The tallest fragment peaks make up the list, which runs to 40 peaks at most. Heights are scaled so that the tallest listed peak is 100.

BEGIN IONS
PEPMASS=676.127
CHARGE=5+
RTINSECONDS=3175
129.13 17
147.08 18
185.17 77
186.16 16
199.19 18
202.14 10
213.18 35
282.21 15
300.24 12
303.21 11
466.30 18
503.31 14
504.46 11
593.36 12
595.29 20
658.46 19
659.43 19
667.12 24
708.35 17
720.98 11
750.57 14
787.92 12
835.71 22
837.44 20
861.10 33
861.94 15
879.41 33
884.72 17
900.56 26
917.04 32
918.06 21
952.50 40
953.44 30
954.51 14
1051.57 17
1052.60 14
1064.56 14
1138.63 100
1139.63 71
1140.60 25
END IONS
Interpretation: QTAISQPASGNTFSHHSMVSMLGKGFGDVGEAK
Certainty: probable
Molecular formula: C144H226N42O48S2 | Intensity explained: 43% | Bond coverage: 6 of 32 | Protein's organism: Homo sapiens | Measured neutral mass: 3375.599 Da | Order taken from the database: Q1-Q6, P7-A8, S9-L22, G23-K24, G25-D28, V29-A32
Annotation:
| m/z | ion |
|---|---|
| 129.13 | y1-18 |
| 147.08 | y1 |
| 202.14 | a2 |
| 213.18 | b2-17 |
| 503.31 | y5 |
| 708.35 | b7-18 |
| 861.10 | y25(3+) |
| 879.41 | y9 |
| 884.72 | y26(3+) or b9 |
| 917.04 | y27(3+) |
| 1064.56 | y11 |
| 1138.63 | b12-18 |
| 1139.63 | b12-18 M+1 |

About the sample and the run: The sample derives from Homo sapiens. Sample details: strain: HEK293T; material: cells; extract: GFP-Trap immunoprecipitate, on-bead tryptic digest. The proteins were cleaved with trypsin. Fragment spectra were generated by HCD and measured on Orbitrap Fusion. Fragments were measured at unit resolution, so match them within 0.5 m/z.